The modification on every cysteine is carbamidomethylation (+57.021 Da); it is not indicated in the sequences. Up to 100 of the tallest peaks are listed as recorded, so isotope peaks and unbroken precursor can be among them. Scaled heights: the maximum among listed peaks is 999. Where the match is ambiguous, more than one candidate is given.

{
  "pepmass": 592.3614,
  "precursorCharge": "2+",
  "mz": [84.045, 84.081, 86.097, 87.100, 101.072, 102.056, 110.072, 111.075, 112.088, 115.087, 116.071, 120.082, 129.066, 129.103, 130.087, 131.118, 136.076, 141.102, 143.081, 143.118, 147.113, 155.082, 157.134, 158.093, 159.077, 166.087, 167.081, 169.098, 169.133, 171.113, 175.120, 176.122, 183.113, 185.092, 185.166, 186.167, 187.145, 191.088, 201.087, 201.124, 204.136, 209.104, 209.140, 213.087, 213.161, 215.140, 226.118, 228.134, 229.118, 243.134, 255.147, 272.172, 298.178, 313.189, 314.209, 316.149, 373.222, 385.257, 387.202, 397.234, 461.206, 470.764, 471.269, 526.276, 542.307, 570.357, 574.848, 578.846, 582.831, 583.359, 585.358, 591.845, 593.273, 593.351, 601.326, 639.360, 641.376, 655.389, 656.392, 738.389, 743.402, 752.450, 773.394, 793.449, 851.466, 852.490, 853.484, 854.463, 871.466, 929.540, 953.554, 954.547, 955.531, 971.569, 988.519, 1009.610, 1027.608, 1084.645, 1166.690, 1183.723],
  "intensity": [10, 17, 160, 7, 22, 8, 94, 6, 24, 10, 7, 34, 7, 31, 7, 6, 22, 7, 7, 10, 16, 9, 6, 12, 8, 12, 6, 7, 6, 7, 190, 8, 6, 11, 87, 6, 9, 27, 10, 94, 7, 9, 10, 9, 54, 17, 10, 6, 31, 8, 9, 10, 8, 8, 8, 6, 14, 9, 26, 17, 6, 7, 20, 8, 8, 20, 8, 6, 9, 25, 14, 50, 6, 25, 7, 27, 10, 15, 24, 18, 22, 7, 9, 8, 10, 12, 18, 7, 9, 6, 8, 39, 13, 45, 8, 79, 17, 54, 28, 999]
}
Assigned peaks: 175.120 y1, 387.202 y3, 656.392 y5, 971.569 y8, 1084.645 y9, 213.161 b2, 314.209 b3, 1009.610 b9, 158.093 y1-NH3, 526.276 y4-NH3, 639.360 y5-NH3, 752.450 y6-NH3, 953.554 y8-H2O, 954.547 y8-NH3, 185.166 a2, 583.359 precursor-H2O++, 1183.723 precursor, 86.097 imm L/I, 112.088 imm R-NH3, 87.100 imm L/I isotope, 176.122 y1 isotope, 186.167 a2 isotope
Best hit: VLTTLLRPDR
Certainty: near certain
PTMs: none
Cleavages seen: 6 of 9
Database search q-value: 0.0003
Taxon: Streptomyces rimosus
Measured neutral mass: 1182.708 Da

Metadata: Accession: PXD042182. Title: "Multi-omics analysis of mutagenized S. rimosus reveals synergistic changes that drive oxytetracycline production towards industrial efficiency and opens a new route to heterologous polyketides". The sample was obtained from Streptomyces rimosus subsp. rimosus. The proteins underwent trypsin digestion. The instrument was Q Exactive HF. Processing: isotope clusters collapsed and converted to charge 1; other peaks left as measured.